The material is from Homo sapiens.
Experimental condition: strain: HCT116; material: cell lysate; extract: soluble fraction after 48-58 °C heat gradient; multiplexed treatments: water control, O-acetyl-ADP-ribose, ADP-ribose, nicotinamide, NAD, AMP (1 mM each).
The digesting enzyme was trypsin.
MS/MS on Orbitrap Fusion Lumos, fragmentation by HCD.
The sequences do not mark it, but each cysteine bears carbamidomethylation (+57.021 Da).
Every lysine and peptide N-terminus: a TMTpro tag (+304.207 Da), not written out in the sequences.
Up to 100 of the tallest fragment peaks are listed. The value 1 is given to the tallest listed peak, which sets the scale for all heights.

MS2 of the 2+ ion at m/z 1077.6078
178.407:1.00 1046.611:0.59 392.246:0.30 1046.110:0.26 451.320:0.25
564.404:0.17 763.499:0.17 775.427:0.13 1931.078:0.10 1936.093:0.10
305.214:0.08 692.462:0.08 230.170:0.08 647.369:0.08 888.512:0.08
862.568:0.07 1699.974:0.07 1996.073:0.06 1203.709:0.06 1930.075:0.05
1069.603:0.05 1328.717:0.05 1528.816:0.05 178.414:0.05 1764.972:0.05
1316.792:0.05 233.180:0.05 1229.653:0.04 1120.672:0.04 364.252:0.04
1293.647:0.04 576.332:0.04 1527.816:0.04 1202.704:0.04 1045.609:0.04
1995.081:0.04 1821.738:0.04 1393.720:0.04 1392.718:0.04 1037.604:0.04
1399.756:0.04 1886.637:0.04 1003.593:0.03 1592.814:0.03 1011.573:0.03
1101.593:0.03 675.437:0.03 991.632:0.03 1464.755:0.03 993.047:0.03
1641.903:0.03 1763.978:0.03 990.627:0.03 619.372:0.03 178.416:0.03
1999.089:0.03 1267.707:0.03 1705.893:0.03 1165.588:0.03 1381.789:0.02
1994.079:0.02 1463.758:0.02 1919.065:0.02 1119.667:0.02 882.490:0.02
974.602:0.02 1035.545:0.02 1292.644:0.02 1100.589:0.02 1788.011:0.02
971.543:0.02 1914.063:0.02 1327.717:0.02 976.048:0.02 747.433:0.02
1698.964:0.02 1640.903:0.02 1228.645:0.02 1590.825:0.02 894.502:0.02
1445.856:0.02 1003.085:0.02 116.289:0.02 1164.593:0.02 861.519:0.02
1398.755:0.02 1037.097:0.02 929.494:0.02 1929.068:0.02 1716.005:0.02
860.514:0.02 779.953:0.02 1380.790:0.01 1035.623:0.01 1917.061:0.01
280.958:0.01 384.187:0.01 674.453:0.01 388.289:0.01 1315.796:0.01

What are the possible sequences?
SPSAQLM(ox)EQVAQLK (confident)

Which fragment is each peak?
451.320: y1
564.404: y2
692.462: y3
763.499: y4
862.568: y5
990.627: y6
1119.667: y7
392.246: b1
576.332: b3
647.369: b4
775.427: b5
888.512: b6
1035.545: b7
1164.593: b8
1292.644: b9
1590.825: b12
674.453: y3-H2O
675.437: y3-NH3
1202.704: y8-CH4SO
1315.796: y9-CH4SO
1698.964: y13-CH4SO
971.543: b7-CH4SO
1100.589: b8-CH4SO
1228.645: b9-CH4SO
1327.717: b10-CH4SO
1398.755: b11-CH4SO
364.252: a1
619.372: a4
747.433: a5
860.514: a6
1045.609: precursor-CH4SO²⁺
384.187: int. PSAQ
305.214: cleaved tag
861.519: a6 M+1
991.632: y6 M+1
1203.709: y8-CH4SO M+1

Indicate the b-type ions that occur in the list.
b1, b3, b4, b5, b6, b7, b8, b9 and b12.